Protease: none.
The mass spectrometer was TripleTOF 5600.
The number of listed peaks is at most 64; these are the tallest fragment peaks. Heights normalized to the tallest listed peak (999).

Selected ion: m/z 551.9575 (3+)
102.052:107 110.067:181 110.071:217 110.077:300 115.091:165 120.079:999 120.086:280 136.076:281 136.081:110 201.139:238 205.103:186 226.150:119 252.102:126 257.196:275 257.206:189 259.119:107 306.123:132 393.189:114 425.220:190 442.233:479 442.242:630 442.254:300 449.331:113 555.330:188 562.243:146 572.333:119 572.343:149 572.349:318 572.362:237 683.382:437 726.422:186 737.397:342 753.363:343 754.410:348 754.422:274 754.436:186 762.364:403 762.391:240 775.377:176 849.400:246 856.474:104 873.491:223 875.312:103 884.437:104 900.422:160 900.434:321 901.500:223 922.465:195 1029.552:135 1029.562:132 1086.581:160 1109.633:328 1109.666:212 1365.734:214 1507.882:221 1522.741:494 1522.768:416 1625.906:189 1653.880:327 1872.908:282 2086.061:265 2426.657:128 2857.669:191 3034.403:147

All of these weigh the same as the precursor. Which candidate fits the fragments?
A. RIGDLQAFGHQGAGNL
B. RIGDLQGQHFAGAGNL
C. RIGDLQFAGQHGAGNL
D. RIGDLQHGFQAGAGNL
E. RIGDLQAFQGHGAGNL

E fits best.

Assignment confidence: 99%
Matched peaks: 110.071 imm H; 120.079 imm F; 425.220 b4-NH3; 442.242 b4; 555.330 b5; 683.382 b6; 726.422 a7; 737.397 b7-NH3; 753.363 y8; 754.422 b7; 873.491 a8; 900.434 y9; 901.500 b8; 1029.552 b9; 1086.581 b10; 1522.741 b15